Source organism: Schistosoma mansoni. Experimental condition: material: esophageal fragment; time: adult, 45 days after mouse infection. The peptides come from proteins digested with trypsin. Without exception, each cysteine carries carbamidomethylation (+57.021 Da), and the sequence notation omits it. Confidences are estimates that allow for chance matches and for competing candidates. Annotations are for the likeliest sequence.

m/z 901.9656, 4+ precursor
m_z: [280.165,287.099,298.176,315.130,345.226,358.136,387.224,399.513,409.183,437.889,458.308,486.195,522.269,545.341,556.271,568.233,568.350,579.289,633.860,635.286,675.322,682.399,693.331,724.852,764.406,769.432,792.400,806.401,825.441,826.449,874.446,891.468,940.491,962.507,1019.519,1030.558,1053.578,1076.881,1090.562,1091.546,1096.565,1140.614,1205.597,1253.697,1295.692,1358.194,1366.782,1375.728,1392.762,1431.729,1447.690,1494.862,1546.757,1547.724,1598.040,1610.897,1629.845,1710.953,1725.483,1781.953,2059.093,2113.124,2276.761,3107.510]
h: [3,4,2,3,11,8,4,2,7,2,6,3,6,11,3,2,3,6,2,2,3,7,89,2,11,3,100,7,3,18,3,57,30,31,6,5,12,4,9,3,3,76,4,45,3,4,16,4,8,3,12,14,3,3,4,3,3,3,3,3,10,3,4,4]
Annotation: y3 +IGR at 345.23, y4 +I at 458.31, y5 +S at 545.34, y6 +H at 682.40, y7 +S at 769.43, y8 +G at 826.45, y9 +N at 940.49, y10 +L at 1053.58, y11 +S at 1140.61, y12 +I at 1253.70, y13 +L at 1366.78, y14 +K at 1494.86, y16 +TD at 1710.95, y19 +YNA at 2059.09, b4 at 409.18, b5 +L at 522.27, b6 +G at 579.29, b7 +N at 693.33, b8 +V at 792.40, b9 +V at 891.47, b10 +A at 962.51, b11 +G at 1019.52, b12 +A at 1090.56, b13 +D at 1205.60, b16 +GNA at 1447.69, b17 +V at 1546.76, b7-H2O at 675.32, b9-NH3 at 874.45, a8 at 764.41, int DGN at 287.10, int AGAD at 315.13, int ADGN at 358.14
Top hit: HVGDLGNVVAGADGNAVYNATDKLISLNGSHSIIGR - confident, 99%
Chemical formula: C154H250N48O52; Calculated monoisotopic mass: 3603.8394 Da; Mass error: -1.7 ppm; Matched intensity: 85%; Bond coverage: 25 of 35